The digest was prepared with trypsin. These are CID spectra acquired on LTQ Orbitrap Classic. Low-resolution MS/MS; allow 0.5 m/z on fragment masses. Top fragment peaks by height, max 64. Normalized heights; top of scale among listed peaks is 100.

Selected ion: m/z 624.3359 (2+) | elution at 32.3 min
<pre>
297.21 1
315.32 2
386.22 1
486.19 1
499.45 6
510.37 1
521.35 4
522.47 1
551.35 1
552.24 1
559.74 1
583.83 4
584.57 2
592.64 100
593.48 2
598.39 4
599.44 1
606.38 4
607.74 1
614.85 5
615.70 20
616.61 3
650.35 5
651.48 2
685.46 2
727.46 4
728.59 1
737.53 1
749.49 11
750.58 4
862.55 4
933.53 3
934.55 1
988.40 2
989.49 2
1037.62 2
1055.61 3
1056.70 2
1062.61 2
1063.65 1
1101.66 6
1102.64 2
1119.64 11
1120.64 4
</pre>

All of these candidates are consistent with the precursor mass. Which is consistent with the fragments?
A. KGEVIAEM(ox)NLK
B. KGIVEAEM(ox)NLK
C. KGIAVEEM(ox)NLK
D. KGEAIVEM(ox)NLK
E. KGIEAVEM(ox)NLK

Choice D (KGEAIVEM(ox)NLK).

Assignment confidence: very high, 99%
Matched peaks:
315.32 → b3
499.45 → b5
521.35 → y4
522.47 → y4 13C
598.39 → b6
599.44 → b6 13C
615.70 → p-H2O²⁺
650.35 → y5
651.48 → y5 13C
727.46 → b7
728.59 → b7 13C
749.49 → y6
750.58 → y6 13C
862.55 → y7
933.53 → y8
934.55 → y8 13C
988.40 → b9
1119.64 → y10
1120.64 → y10 13C